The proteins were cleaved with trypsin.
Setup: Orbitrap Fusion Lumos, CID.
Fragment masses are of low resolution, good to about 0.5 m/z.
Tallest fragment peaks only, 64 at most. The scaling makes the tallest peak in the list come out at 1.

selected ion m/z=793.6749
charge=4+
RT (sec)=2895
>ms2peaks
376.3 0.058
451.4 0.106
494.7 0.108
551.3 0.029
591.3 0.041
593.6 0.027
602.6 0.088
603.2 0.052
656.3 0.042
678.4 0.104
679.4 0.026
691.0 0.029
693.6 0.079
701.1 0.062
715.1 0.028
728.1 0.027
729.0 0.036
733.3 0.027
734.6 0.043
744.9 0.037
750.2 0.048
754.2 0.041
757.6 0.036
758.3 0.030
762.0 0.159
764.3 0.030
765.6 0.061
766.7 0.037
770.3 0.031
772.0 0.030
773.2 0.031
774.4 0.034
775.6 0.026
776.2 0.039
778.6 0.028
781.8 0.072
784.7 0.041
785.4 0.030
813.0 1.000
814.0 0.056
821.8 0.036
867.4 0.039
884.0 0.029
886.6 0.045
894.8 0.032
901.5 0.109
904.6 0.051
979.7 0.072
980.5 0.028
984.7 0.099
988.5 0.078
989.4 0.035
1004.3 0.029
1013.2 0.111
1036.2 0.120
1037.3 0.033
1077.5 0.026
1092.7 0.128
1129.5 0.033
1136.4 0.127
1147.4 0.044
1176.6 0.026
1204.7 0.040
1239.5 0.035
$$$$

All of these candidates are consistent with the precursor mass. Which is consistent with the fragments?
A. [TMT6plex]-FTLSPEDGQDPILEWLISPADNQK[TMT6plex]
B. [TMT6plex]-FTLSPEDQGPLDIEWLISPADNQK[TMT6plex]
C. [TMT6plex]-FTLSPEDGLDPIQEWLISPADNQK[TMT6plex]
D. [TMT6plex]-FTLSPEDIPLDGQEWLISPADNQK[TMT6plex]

B - [TMT6plex]-FTLSPEDQGPLDIEWLISPADNQK[TMT6plex]. b and y ions with a match: 17 for A, 19 for B, 14 for C and 14 for D.

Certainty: 0.99
What each peak is: 813.0 b13-H2O²⁺ or y12-H2O²⁺ | 1092.7 b17²⁺ | 1136.4 b18²⁺ | 1036.2 b16²⁺ | 1013.2 y16²⁺ | 901.5 y6 | 494.7 y7²⁺ | 451.4 y6²⁺ | 678.4 b4 | 984.7 y15²⁺ | 988.5 y7 | 376.3 y1 | 904.6 b6 | 591.3 b3 | 1204.7 b9 | 989.4 y7 iso1 | 1129.5 b8-H2O | 733.3 y4 | 679.4 b4 iso1